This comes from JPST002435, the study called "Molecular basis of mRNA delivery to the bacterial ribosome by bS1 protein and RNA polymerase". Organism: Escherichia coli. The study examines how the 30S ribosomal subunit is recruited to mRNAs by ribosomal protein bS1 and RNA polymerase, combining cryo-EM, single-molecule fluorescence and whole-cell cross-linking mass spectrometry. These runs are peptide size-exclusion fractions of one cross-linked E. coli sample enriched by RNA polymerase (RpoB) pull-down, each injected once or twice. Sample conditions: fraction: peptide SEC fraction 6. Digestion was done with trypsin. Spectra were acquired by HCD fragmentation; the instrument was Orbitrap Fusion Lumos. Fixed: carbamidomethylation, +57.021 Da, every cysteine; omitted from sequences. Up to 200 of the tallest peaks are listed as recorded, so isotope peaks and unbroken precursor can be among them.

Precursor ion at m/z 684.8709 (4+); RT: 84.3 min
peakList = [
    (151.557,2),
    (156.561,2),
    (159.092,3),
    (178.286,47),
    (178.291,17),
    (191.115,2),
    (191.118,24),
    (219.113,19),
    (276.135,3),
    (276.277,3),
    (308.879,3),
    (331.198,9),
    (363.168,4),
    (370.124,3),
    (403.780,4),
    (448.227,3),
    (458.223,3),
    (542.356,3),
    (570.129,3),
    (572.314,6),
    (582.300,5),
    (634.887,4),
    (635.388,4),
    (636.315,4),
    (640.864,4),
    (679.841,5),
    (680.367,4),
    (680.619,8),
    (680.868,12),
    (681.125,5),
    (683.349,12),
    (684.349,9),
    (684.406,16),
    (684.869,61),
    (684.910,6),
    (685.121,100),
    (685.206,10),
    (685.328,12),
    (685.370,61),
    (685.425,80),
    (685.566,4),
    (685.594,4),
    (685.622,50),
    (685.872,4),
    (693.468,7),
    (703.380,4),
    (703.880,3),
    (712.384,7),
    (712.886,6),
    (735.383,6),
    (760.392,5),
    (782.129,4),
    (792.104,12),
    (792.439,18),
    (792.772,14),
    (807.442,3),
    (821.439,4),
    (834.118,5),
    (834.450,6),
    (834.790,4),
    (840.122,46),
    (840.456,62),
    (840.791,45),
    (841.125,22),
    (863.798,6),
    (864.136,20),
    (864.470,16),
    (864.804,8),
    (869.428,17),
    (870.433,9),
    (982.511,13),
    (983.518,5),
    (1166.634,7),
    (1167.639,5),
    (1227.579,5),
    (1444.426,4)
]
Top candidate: FAGSPLGHE[+14.0157]FTSLVLALLWTGGHPSK
Chance of being right: 35%
Also possible: another sequence or form (confidence 65%)
Observed mass: 2735.454 Da
Assignments: 159.092 W immonium, 191.118 a2+, 219.113 b2+, 276.135 b3+, 331.198 y3+, 363.168 b4+, 582.300 y6+, 679.841 b13++, 680.367 precursor-H2O++++, 680.619 precursor-NH3++++, 680.868 precursor-NH3++++ isotope, 684.869 precursor++++, 685.121 precursor++++ isotope, 685.370 precursor++++ 2nd isotope, 792.104 y22+++, 792.439 y22+++ isotope, 792.772 y22+++ 2nd isotope, 821.439 b16++, 840.122 y24+++, 840.456 y24+++ isotope, 840.791 y24+++ 2nd isotope, 841.125 y24+++ 3rd isotope, 863.798 y25+++, 869.428 y8+, 870.433 y8+ isotope, 982.511 y9+, 983.518 y9+ isotope, 1166.634 y11+, 1167.639 y11+ isotope, 1227.579 b12-H2O+